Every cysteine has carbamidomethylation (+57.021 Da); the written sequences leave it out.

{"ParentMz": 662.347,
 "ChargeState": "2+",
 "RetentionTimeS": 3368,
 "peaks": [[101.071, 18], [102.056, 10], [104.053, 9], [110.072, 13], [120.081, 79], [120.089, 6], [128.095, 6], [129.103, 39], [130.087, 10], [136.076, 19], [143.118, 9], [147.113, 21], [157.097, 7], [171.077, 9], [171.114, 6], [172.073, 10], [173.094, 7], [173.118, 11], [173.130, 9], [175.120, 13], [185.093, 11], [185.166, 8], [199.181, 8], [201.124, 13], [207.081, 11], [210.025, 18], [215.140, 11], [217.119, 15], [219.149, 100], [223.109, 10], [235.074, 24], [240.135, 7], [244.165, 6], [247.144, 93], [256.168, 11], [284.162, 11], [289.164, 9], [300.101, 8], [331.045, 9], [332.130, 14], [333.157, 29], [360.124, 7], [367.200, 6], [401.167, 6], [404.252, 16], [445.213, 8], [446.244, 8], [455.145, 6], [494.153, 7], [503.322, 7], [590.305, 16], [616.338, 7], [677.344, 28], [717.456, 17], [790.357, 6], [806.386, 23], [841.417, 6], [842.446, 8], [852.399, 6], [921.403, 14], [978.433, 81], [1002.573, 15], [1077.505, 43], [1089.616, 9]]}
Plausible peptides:
1) M[Oxidation]SSGDITLVGTVK, probability 90%
Modified residues: oxidation on M1
Chemical formula: C55H98N14O21S
Calculated mass: 1322.6752 Da
Share of listed intensity explained: 18%
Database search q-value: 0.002
Protein's organism: Marchantia polymorpha
Specificity: one end was not made by the enzyme
Fragment ions: y1-H2O+ 129.10, b2+ 235.07, y1+ 147.11, y7+ 717.46, y4+ 404.25, y10+ 1002.57, a2+ 207.08, y1-NH3+ 130.09, b2-CH4SO+ 171.08, imm. M 104.05, y11+ 1089.62, y5+ 503.32, b5+ 494.15

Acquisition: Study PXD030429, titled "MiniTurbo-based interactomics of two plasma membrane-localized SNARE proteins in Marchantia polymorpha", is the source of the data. Species of origin: Marchantia polymorpha. Cleavage enzyme: trypsin. Acquisition details: instrument Q Exactive, fragmentation HCD.